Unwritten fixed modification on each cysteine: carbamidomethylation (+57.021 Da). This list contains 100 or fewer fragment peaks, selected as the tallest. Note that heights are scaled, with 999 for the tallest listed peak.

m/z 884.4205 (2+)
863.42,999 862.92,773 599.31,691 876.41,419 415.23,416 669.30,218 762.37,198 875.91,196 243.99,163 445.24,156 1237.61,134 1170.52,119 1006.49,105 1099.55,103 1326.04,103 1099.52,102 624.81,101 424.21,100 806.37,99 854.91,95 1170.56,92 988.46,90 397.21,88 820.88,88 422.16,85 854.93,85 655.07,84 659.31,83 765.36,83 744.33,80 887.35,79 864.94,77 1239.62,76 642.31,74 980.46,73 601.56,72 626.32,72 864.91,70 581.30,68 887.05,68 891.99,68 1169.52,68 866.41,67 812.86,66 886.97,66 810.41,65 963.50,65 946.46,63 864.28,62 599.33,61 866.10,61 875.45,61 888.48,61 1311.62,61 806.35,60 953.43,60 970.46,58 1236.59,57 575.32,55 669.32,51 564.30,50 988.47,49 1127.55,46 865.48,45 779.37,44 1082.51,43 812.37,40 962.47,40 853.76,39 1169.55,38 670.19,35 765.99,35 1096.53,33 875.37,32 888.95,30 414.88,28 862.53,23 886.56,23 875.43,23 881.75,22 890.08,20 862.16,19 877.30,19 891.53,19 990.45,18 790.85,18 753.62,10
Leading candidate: SK[+43.0058]CLHHSIYPSPGNK
Estimated confidence: probable
PTMs: carbamylation on K2
Chemical formula: C76H118N24O23S
Precursor mass error: -14.6 ppm
Bonds covered: 7 of 14
Measured neutral mass: 1766.826 Da
Ion assignments:
397.21 → y4-18
415.23 → y4
581.30 → y6-18
599.31 → y6
624.81 → b10-18(2+)
669.32 → b5
762.37 → y7
806.37 → b6
875.37 → b7-18
875.43 → precursor-18(2+)
875.45 → y8
875.91 → precursor-17(2+)
962.47 → y9
988.47 → b8-18
1006.49 → b8
1082.51 → y10-17
1099.55 → y10
1169.55 → b9
1236.59 → y11

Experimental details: Sample conditions: organism: Macaca fascicularis; material: sperm. Peptides were produced with trypsin as the protease. The spectra were recorded on timsTOF Pro.